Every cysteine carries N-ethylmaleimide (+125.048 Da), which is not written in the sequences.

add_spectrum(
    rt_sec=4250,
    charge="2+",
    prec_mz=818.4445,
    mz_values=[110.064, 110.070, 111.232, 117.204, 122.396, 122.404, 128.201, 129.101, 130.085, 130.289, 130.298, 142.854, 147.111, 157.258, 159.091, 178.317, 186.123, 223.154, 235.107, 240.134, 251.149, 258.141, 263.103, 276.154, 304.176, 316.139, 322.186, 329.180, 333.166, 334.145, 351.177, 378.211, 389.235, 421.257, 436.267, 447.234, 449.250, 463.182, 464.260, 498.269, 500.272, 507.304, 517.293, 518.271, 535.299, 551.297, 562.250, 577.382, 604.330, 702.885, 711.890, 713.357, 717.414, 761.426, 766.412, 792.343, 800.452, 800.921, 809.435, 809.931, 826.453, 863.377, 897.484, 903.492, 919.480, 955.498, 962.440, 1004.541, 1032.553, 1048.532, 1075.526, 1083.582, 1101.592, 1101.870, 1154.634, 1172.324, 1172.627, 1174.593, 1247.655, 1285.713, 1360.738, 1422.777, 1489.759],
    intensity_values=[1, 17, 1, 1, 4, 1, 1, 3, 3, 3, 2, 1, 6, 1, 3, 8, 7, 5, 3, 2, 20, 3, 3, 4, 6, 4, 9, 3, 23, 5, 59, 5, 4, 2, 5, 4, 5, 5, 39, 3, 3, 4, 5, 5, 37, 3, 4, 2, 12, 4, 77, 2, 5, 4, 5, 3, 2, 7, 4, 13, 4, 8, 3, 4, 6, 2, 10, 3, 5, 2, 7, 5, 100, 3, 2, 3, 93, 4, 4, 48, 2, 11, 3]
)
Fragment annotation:
| m/z | ion |
|---|---|
| 147.11 | y1 |
| 276.15 | y2 |
| 389.24 | y3 |
| 517.29 | y4 |
| 604.33 | y5 |
| 717.41 | y6 |
| 903.49 | y7 |
| 1004.54 | y8 |
| 1101.59 | y9 |
| 551.30 | y9^2 |
| 1172.63 | y10 |
| 1285.71 | y11 |
| 1422.78 | y12 |
| 711.89 | y12^2 |
| 761.43 | y13^2 |
| 351.18 | b3 |
| 464.26 | b4 |
| 535.30 | b5 |
| 919.48 | b8 |
| 1032.55 | b9 |
| 1247.66 | b11 |
| 1360.74 | b12 |
| 1489.76 | b13 |
| 129.10 | y1-H2O |
| 130.09 | y1-NH3 |
| 258.14 | y2-H2O |
| 500.27 | y4-NH3 |
| 1083.58 | y9-H2O |
| 1154.63 | y10-H2O |
| 702.89 | y12-H2O^2 |
| 333.17 | b3-H2O |
| 334.15 | b3-NH3 |
| 447.23 | b4-NH3 |
| 518.27 | b5-NH3 |
| 186.12 | a2 |
| 436.27 | a4 |
| 507.30 | a5 |
| 809.44 | precursor-H2O^2 |
| 809.93 | precursor-NH3^2 |
| 223.15 | internal HL-CO |
| 251.15 | internal HL |
| 322.19 | internal HLA |
| 329.18 | internal LSQ |
| 421.26 | internal VHLA |
| 498.27 | internal PTWL |
| 713.36 | internal PTWLSQ |
| 110.07 | imm H |
| 159.09 | imm W |
Sequence: NVHLAPTWLSQLEK
Assignment confidence: 99%
Mass error: -2.2 ppm
Explained intensity: 84%
Bond coverage: 13 of 13
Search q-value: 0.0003
Looks chimeric with: DFAEVIVANDDDSVK [z=2] - b2 263.10, b4 463.18, b5 562.25, y8 863.38, y9 962.44, y10 1075.53, y11 1174.59

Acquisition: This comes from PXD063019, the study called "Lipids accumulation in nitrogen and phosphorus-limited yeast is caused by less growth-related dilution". The study covers Yarrowia lipolytica and Rhodotorula toruloides. Sample details: strain: IFO0880; material: cells; method: label-free data-dependent acquisition, Orbitrap Fusion Lumos. Proteins were cut into peptides with trypsin. Fragmentation: HCD.